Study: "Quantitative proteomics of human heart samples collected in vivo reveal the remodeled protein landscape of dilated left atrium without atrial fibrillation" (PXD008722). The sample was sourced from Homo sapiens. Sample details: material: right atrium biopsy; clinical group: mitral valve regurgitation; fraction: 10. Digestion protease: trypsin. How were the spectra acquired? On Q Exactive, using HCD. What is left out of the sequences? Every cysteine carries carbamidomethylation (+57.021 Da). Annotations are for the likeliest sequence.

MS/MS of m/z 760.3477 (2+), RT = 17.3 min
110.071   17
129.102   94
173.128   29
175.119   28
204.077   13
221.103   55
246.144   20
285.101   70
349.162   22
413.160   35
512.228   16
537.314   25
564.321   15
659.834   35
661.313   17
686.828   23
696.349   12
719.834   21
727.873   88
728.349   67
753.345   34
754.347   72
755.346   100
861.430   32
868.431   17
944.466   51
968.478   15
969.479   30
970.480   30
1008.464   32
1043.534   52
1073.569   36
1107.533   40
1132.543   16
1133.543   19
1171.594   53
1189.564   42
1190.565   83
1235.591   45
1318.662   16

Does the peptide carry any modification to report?
Yes. Reportable: oxidation on M1 and oxidation on M5.

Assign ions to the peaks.
175.119: y1 +R
661.313: y5
861.430: y7 +SI
1008.464: y8 +M(+15.99)
1107.533: y9 +V
1235.591: y10 +Q
686.828: y11++ +H
285.101: b2 +M(+15.99)H
413.160: b3 +Q
512.228: b4 +V
944.466: y8-CH4SO
1043.534: y9-CH4SO
1171.594: y10-CH4SO
221.103: b2-CH4SO
349.162: b3-CH4SO
728.349: p-CH4SO++
110.071: imm. H

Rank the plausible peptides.
M(+15.99)HQVM(+15.99)SIEEVER (99%)

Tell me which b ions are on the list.
b2, b3 and b4.